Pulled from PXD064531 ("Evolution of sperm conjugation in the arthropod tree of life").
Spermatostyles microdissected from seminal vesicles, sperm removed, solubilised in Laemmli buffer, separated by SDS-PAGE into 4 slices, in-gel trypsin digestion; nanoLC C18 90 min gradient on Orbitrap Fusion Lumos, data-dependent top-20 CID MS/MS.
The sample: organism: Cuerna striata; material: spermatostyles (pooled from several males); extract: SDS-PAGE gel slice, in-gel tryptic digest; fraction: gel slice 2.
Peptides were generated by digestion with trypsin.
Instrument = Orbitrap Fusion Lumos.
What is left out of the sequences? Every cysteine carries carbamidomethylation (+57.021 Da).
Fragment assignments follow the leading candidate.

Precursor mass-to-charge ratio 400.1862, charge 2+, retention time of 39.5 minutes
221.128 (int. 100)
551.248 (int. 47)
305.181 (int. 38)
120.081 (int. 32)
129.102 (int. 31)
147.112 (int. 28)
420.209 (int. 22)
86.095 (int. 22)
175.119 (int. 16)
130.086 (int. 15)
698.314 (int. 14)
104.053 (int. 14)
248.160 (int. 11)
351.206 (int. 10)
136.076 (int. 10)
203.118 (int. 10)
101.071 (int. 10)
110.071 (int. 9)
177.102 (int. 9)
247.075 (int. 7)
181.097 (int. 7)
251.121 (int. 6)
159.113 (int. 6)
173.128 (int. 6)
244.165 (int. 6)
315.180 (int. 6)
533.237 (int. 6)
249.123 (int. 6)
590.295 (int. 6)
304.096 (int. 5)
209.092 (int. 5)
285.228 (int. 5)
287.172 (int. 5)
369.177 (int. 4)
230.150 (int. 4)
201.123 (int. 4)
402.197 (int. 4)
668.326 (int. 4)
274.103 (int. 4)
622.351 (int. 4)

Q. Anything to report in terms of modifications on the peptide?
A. None.

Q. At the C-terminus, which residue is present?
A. Lysine (K)

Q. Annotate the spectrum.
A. 147.112 is y1; 248.160 is y2; 305.181 is y3; 420.209 is y4; 551.248 is y5; 698.314 is y6; 249.123 is b2; 129.102 is y1-18; 130.086 is y1-17; 230.150 is y2-18; 287.172 is y3-18; 402.197 is y4-18; 533.237 is y5-18; 221.128 is a2; 247.075 is int. MD; 274.103 is int. DGT; 304.096 is int. MDG; 104.053 is M immonium; 120.081 is F immonium

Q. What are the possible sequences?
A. TFMDGTK
ID confidence: almost certain, 99%

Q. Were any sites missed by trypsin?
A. No.